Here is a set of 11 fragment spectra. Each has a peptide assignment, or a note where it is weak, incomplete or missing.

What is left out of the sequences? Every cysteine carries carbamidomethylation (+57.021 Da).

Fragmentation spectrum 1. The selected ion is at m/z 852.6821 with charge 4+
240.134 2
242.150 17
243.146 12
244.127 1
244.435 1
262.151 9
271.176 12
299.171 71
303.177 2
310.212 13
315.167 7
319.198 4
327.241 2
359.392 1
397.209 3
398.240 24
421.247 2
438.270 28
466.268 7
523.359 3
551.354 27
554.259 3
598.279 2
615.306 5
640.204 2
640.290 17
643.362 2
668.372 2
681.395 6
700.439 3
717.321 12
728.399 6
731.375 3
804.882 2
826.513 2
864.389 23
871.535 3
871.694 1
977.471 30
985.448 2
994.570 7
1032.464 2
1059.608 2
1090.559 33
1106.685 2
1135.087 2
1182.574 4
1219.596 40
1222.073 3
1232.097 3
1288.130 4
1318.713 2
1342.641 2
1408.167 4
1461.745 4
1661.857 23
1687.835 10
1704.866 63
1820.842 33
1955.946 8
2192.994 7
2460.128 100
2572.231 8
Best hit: NALVPVIQLPAVEQDPDAYRDYGSDSKFTAK
Probability: 90%
Fragment assignments:
y(3)	319.198
y(4)	466.268
y(6)	681.395
y(14)²⁺	804.882
y(16)	1820.842
y(18)²⁺	1032.464
y(19)	2192.994
y(22)	2460.128
b(3)	299.171
b(4)	398.240
y(22)-NH3²⁺	1222.073
y(24)-NH3²⁺	1342.641
a(3)	271.176
LVP internal	310.212
PAVE internal	397.209
PVIQ internal	438.270
PVIQL internal	551.354
PAVEQD internal	640.290

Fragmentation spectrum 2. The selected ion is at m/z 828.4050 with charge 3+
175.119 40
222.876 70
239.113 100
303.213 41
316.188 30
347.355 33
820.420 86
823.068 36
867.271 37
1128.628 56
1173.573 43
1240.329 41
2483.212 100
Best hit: HTETQEVEERELNVEEVEKR
Probability: 60%
Fragment assignments:
y(1)	175.119
y(2)	303.213
y(19)²⁺	1173.573
b(2)	239.113
p	2483.212

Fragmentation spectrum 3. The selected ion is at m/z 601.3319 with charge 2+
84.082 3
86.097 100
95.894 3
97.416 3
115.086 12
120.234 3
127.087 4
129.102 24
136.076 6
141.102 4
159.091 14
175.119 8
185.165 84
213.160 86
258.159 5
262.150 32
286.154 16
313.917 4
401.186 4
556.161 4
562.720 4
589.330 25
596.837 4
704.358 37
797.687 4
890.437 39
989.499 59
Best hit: IVVWDIVDSR
Probability: 99%
Fragment assignments:
y(1)	175.119
y(2)	262.150
y(5)	589.330
y(6)	704.358
y(7)	890.437
y(8)	989.499
b(2)	213.160
a(2)	185.165
VW-CO internal	258.159
VW internal	286.154
immonium L/I	86.097
immonium W	159.091

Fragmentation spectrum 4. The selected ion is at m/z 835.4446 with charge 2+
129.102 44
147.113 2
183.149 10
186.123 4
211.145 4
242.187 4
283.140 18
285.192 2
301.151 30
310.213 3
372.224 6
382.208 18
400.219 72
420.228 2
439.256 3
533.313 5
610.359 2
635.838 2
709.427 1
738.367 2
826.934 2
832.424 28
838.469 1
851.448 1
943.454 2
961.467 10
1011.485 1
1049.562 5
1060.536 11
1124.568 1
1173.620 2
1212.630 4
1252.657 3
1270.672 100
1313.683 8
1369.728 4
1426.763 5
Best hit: DGKVPIVEPSDLCLK
Probability: 99%
Fragment assignments:
y(1)	147.113
y(3)	420.228
y(4)	533.313
y(7)	832.424
y(8)	961.467
y(9)	1060.536
y(10)	1173.620
y(11)	1270.672
y(11)²⁺	635.838
b(3)	301.151
b(4)	400.219
b(6)	610.359
b(7)	709.427
b(8)	838.469
y(1)-H2O	129.102
y(2)-H2O	242.187
y(8)-H2O	943.454
y(11)-H2O	1252.657
b(3)-H2O	283.140
b(4)-H2O	382.208
a(4)	372.224
p-NH3²⁺	826.934
PI-CO internal	183.149
GK internal	186.123
PI internal	211.145
GKV internal	285.192
VPI internal	310.213
PIVE internal	439.256

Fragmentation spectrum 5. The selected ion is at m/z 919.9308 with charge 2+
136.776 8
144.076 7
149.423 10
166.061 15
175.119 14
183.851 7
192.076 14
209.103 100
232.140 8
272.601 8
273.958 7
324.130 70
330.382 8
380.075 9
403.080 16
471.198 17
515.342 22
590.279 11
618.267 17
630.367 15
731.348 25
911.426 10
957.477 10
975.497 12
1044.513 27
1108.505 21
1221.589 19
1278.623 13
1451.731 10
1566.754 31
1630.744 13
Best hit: AHDFFLSDTGQM[Oxidation]AAVGR
Probability: 90%
Fragment assignments:
y(1)	175.119
y(2)	232.140
y(11)	1108.505
y(12)	1221.589
y(15)	1630.744
b(2)	209.103
b(3)	324.130
b(4)	471.198
b(5)	618.267
b(6)	731.348
y(10)-CH4SO	957.477
y(11)-CH4SO	1044.513
y(14)-CH4SO	1451.731
y(15)-CH4SO	1566.754

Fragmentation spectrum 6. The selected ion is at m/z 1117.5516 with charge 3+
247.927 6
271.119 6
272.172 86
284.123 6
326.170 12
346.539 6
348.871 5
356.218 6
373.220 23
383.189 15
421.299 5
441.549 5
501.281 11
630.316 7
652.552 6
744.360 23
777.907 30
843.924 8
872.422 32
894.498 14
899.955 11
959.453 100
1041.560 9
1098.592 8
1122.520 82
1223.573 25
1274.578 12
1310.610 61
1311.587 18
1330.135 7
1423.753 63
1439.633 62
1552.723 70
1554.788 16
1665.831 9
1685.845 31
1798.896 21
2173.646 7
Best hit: LLRPADLDFGPIDMMIIESTYSQNEQTPR
Probability: 99%
Fragment assignments:
y(2)	272.172
y(3)	373.220
y(4)	501.281
y(5)	630.316
y(6)	744.360
y(7)	872.422
y(8)	959.453
y(9)	1122.520
y(10)	1223.573
y(11)	1310.610
y(12)	1439.633
y(13)	1552.723
y(14)	1665.831
b(8)	894.498
b(9)	1041.560
b(10)	1098.592
b(13)	1423.753
b(14)	1554.788
b(14)²⁺	777.907
b(15)	1685.845
b(16)	1798.896
b(16)²⁺	899.955
PAD internal	284.123
PID internal	326.170
IIE internal	356.218
GPID internal	383.189

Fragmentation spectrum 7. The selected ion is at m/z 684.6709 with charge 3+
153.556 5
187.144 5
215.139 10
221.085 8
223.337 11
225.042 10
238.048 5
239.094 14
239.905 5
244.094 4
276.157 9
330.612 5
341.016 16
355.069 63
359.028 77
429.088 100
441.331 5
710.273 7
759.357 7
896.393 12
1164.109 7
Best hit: ITDQAKEELKSVGMMDEK
Probability: 60%
Fragment assignments:
y(2)	276.157
y(6)	710.273
y(8)	896.393
b(2)	215.139
a(2)	187.144

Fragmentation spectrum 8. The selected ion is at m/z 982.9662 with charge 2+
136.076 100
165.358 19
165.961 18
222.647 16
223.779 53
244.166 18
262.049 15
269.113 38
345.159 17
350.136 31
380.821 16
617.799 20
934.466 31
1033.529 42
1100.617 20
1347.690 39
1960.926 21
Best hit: LRDDLASYVNSIFSDYS
Probability: 90%
Fragment assignments:
y(2)	269.113
b(8)	934.466
b(9)	1033.529
b(11)²⁺	617.799
b(12)	1347.690
FSD internal	350.136
immonium Y	136.076

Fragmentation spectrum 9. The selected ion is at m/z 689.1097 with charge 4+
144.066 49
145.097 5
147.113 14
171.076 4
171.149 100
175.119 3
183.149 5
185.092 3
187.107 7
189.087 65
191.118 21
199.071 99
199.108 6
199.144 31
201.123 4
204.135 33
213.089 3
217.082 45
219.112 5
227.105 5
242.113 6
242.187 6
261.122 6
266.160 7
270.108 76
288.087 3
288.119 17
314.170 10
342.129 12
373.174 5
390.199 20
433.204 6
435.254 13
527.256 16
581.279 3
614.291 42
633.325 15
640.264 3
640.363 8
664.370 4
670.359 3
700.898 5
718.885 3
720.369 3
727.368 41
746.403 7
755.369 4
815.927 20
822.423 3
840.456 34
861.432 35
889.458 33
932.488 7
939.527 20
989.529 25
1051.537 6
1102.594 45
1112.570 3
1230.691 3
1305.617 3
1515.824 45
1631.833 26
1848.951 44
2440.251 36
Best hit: VVDPELHKDIVSMGMIKDLSINDGK
Probability: 90%
Fragment assignments:
y(1)	147.113
y(2)	204.135
y(4)	433.204
y(6)	633.325
y(7)	746.403
y(8)	861.432
y(9)	989.529
y(22)	2440.251
b(2)	199.144
b(3)	314.170
y(2)-NH3	187.107
a(2)	171.149
DPE internal	342.129
PELHKD internal	720.369

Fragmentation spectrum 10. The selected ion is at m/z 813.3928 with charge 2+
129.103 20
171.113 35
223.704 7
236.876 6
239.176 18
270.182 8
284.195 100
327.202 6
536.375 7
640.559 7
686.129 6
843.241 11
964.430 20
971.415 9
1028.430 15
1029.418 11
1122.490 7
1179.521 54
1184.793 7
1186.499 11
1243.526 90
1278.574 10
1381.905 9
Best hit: IGIVGGTGGM[Oxidation]GEGFAMR
Probability: 50%
Close rivals: IGIVGGTGGMGEGFAM[Oxidation]R, 40%
The site of the modification is ambiguous.
Fragment assignments for the leading candidate:
y(9)	971.415
y(10)	1028.430
y(12)	1186.499
y(13)	1243.526
b(2)	171.113
b(3)	284.195
y(10)-CH4SO	964.430
y(13)-CH4SO	1179.521
GIV internal	270.182
GIVG internal	327.202

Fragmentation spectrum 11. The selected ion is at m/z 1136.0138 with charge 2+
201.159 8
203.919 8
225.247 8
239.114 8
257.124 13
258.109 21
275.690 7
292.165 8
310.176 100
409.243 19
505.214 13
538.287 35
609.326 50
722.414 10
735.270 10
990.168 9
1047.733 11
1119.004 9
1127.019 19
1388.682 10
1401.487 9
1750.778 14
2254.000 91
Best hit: QQQHDDMSSYSELLAEVYK
Probability: 90%
Fragment assignments:
y(2)	310.176
y(3)	409.243
y(4)	538.287
y(5)	609.326
y(6)	722.414
y(12)	1388.682
b(2)	257.124
y(2)-H2O	292.165
b(2)-H2O	239.114
b(4)-NH3	505.214
b(6)-NH3	735.270
p-H2O²⁺	1127.019

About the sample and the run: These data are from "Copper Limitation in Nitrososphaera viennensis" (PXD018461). In terms of species, the sample is from Nitrososphaera viennensis EN76. Protease used: trypsin. Instrument | Q Exactive Plus. Note that fragments of known charge are reported as if singly charged.